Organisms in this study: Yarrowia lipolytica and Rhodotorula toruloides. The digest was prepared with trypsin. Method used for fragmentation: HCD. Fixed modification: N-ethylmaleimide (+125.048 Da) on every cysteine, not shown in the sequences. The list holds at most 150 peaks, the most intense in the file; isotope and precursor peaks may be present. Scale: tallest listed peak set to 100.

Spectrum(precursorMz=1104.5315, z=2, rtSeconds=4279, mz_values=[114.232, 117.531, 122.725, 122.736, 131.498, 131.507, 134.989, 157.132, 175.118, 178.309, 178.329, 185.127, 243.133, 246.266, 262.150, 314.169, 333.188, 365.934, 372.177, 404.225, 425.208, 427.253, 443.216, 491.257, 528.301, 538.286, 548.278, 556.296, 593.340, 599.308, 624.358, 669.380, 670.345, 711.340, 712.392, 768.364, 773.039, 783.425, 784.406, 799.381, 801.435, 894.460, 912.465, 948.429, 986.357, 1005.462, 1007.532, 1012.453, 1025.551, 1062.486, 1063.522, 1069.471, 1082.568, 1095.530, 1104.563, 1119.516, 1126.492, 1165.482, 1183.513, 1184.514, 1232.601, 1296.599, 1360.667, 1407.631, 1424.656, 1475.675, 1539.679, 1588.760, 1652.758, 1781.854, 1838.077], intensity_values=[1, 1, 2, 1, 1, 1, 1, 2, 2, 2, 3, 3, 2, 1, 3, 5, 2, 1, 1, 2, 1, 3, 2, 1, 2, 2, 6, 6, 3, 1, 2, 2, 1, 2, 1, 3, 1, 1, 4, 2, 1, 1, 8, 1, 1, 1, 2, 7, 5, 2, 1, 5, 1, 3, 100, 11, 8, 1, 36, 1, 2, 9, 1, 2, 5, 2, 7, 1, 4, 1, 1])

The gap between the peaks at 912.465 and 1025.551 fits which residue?
The residue matching the gap of 113.086 is leucine or isoleucine (L/I), residue mass 113.084.

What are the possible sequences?
  ALELELDQIGGGPM(ox)GYGSAASR | secure, 99%

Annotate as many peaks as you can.
175.118: y1
262.150: y2
333.188: y3
404.225: y4
491.257: y5
548.278: y6
711.340: y7
768.364: y8
1012.453: y10
1069.471: y11
1126.492: y12
1183.513: y13
1296.599: y14
1424.656: y15
1539.679: y16
1652.758: y17
185.127: b2
314.169: b3
427.253: b4
556.296: b5
669.380: b6
784.406: b7
912.465: b8
1025.551: b9
1082.568: b10
1119.516: y13-CH4SO
1232.601: y14-CH4SO
1407.631: y15-NH3
1475.675: y16-CH4SO
1588.760: y17-CH4SO
538.286: b5-H2O
894.460: b8-H2O
1007.532: b9-H2O
157.132: a2
528.301: a5
1095.530: precursor-H2O++
243.133: int LE
372.177: int ELE
1184.514: y13 13C